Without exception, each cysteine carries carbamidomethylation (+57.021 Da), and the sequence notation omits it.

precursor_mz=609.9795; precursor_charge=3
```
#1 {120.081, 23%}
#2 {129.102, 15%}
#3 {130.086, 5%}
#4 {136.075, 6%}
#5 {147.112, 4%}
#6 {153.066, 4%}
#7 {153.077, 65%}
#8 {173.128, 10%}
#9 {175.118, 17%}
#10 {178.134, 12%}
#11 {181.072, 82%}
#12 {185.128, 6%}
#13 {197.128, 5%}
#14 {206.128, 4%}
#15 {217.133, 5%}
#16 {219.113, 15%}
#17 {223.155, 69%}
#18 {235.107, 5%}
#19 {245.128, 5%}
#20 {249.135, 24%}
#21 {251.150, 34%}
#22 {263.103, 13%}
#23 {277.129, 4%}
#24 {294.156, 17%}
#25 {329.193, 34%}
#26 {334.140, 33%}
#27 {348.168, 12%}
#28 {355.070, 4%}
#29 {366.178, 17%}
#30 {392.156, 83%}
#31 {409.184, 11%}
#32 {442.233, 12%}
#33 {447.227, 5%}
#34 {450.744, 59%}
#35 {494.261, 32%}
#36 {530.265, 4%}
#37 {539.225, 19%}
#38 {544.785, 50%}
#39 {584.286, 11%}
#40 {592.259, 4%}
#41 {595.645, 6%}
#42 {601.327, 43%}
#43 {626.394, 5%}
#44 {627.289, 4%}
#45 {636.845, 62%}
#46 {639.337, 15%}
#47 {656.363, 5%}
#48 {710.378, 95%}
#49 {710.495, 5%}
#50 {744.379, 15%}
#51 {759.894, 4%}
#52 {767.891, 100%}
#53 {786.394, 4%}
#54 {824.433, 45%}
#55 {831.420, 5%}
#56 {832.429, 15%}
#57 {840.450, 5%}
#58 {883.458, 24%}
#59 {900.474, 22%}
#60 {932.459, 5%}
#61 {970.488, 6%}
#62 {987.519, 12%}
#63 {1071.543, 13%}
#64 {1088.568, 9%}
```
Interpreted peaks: 175.118 = y(1); 329.193 = y(3); 656.363 = y(7); 900.474 = y(9); 450.744 = y(9)++; 987.519 = y(10); 494.261 = y(10)++; 1088.568 = y(11); 544.785 = y(11)++; 601.327 = y(12)++; 636.845 = y(13)++; 710.378 = y(14)++; 767.891 = y(15)++; 824.433 = y(16)++; 181.072 = b(1); 294.156 = b(2); 409.184 = b(3); 627.289 = b(5); 639.337 = y(7)-NH3; 786.394 = y(8)-NH3; 883.458 = y(9)-NH3; 442.233 = y(9)-NH3++; 970.488 = y(10)-NH3; 1071.543 = y(11)-NH3; 153.077 = a(1); 185.128 = int(AL); 217.133 = int(PF-CO); 219.113 = int(FA); 235.107 = int(DF-CO); 245.128 = int(PF); 263.103 = int(DF); 334.140 = int(DFA); 447.227 = int(IDFA); 120.081 = Imm-F
Call: (+43.01)-HIDFALTSPFGGGRPGR (85%)
Modified residues: carbamylation on the N-terminus | Calculated mass: 1826.9176 Da | Precursor error: -0.5 ppm | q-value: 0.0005 | Stretches of unproven order: P9-F10, G11-R14, P15-G16

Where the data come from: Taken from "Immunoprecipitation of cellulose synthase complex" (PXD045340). organism=Arabidopsis thaliana. Sample conditions: material: seedlings; genotype: expressing LTi6b-GFP; treatment: control bait LTi6b-GFP; time: 10 days old; extract: GFP-Trap immunoprecipitation, on-bead trypsin digest. Digestion of the proteins employed trypsin. Spectra from Q Exactive, fragmentation method HCD.